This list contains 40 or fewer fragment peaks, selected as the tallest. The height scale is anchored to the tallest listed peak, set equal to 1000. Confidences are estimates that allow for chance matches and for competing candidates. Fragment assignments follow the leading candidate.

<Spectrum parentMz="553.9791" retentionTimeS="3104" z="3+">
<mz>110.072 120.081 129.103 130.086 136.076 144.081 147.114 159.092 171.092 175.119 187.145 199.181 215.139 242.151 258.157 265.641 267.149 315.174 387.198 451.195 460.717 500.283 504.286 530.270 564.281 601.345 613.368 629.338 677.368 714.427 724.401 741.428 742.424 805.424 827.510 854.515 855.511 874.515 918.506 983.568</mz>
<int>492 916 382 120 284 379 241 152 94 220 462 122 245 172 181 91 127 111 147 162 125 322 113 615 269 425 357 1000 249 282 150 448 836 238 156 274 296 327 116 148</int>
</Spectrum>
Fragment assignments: 175.119 = y(1), 451.195 = y(3), 564.281 = y(4), 677.368 = y(5), 805.424 = y(6), 918.506 = y(7), 530.270 = b(5), 265.641 = b(5)++, 629.338 = b(6), 315.174 = b(6)++, 742.424 = b(7), 855.511 = b(8), 983.568 = b(9), 258.157 = y(2)-CH4SO, 387.198 = y(3)-CH4SO, 500.283 = y(4)-CH4SO, 613.368 = y(5)-CH4SO, 741.428 = y(6)-CH4SO, 854.515 = y(7)-CH4SO, 601.345 = a(6), 714.427 = a(7), 827.510 = a(8)
Sequences that fit: {"RSTGQVLLQLLEM[+15.9949]R": "99%"}
Modified residues: oxidation on M13 | Elemental formula: C70H126N22O22S | Theoretical neutral mass: 1658.9138 Da | Mass error: +1.0 ppm | Bonds covered: 8 of 13 | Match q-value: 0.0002 | Measured neutral mass: 1658.915 Da | Stretches of unproven order: R1-Q5, E12-M13

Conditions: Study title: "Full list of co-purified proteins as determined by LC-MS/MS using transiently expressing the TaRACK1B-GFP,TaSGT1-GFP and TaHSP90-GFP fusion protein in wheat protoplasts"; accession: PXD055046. The sample derives from Triticum aestivum. The proteins underwent trypsin digestion. The fragmentation method was HCD.